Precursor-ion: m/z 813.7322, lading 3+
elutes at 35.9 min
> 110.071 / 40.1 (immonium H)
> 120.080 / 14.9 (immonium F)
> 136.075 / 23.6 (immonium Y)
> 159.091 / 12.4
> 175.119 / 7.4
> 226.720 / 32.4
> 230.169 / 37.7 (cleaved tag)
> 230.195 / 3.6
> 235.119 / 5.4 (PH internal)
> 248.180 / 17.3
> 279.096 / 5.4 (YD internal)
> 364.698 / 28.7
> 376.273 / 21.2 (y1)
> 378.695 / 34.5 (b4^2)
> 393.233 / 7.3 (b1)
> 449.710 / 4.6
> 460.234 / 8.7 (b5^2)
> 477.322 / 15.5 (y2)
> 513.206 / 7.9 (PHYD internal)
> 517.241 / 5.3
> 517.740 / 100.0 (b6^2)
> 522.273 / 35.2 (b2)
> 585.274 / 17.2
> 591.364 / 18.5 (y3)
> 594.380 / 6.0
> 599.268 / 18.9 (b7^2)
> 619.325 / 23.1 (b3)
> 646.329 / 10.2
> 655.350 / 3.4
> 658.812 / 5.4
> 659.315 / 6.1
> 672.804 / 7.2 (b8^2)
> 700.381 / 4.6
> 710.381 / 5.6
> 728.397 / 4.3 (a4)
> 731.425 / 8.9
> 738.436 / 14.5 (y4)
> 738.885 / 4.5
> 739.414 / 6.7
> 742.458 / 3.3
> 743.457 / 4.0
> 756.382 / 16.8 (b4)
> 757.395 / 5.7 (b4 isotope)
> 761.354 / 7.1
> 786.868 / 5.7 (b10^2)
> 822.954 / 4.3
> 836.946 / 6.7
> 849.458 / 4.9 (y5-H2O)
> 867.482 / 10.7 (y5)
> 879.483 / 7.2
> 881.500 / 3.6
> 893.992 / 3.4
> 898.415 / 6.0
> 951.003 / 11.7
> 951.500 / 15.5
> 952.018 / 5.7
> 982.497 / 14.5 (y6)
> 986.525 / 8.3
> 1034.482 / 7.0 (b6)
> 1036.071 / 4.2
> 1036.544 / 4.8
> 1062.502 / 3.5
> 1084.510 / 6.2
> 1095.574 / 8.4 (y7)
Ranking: {"[TMT6plex]-YEPHYDYFLDEFNTK[TMT6plex]": 0.99}
Modified residues: a TMT 6/10/11-plex tag on the N-terminus and a TMT 6/10/11-plex tag on K15
Molecular formula: C110[13C]8H161N21[15N]2O33
Calculated monoisotopic mass: 2438.1836 Da
Mass error: -3.6 ppm
Explained intensity: 64%
Cleavages seen: 14 of 14
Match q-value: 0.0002
Protein: Prolyl 4-hydroxylase 5 (P4H5, Q24JN5)
Residues: 178-192

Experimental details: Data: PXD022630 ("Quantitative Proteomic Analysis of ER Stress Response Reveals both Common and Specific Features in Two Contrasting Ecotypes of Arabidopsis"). This sample is of Arabidopsis thaliana origin. Experimental condition: material: whole seedlings. Peptides were generated by digestion with trypsin. The fragmentation method was HCD, and the measurements were made on Q Exactive.